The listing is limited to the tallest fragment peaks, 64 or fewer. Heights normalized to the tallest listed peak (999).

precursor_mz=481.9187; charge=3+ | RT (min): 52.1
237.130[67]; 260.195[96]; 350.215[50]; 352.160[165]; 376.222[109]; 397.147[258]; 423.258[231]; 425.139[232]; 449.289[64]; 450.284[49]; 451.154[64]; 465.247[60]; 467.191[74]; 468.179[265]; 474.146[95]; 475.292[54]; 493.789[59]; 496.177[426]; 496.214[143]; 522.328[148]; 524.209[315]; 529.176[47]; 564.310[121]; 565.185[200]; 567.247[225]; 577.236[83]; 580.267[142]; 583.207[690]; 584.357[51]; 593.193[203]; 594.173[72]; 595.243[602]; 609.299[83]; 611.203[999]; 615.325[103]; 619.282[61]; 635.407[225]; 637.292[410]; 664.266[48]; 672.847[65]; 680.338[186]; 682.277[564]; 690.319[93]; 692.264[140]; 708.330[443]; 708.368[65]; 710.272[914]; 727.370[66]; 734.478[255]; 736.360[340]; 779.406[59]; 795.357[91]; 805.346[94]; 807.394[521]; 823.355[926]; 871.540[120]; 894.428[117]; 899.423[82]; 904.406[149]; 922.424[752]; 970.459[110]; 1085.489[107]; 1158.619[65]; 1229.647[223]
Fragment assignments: [(260.195, "y2"), (350.215, "int HVL"), (352.160, "int DHV"), (376.222, "int LVY"), (423.258, "y3"), (425.139, "int GDDH"), (449.289, "int HVLV"), (465.247, "int DHVL"), (475.292, "int VLVY"), (493.789, "y8(2+)"), (522.328, "y4"), (615.325, "y11(2+)"), (635.407, "y5"), (672.847, "y12(2+)"), (682.277, "a7"), (692.264, "b7-18"), (710.272, "b7"), (734.478, "y6"), (871.540, "y7"), (894.428, "a9"), (904.406, "b9-18"), (922.424, "b9"), (1158.619, "y10"), (1229.647, "y11")]
Candidate peptides:
#1 VDAGDDHVLVYLK (confidence 99%)
PTMs: none | Monoisotopic mass: 1442.7405 Da | Precursor neutral mass: 1442.734 Da | Order not shown by the fragments: G4-D5, L12-K13

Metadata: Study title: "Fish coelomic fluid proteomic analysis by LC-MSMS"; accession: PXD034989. Proteolysis: trypsin. Acquisition was done on timsTOF Pro.